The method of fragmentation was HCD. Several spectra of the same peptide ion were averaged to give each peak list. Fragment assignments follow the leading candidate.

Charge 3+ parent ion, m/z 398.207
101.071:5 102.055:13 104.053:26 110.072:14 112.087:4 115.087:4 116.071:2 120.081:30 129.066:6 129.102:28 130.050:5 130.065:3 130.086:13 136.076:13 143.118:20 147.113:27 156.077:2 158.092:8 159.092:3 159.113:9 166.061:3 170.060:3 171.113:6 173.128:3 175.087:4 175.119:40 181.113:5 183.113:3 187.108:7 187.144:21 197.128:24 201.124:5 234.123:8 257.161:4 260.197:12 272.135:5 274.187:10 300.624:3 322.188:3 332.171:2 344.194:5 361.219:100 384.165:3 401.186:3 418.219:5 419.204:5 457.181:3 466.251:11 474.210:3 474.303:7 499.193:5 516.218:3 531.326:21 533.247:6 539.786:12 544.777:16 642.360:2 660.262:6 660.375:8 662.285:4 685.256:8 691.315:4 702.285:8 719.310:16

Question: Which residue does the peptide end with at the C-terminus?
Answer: R, that is, arginine.

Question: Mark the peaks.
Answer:
- 102.055: imm. E
- 112.087: imm. R-NH3
- 120.081: imm. F
- 143.118: internal GI-CO
- 158.092: y1-NH3
- 159.113: internal SV-CO
- 171.113: internal GI
- 173.128: internal IS-CO
- 175.119: y1
- 181.113: y3++
- 183.113: internal IS-H2O
- 187.108: internal SV
- 201.124: internal IS
- 234.123: a2
- 257.161: y2-NH3
- 272.135: internal RN(deam)
- 274.187: y2
- 344.194: y3-NH3
- 361.219: y3
- 418.219: b3
- 419.204: internal FRN(deam)
- 466.251: y8++
- 474.303: y4
- 516.218: b4-NH3
- 531.326: y5
- 533.247: b4
- 539.786: y9++
- 642.360: y6-H2O
- 662.285: b5
- 691.315: a6
- 702.285: b6-NH3
- 719.310: b6

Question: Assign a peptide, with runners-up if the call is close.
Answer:
1. NFRN(deam)EGISVR: almost certain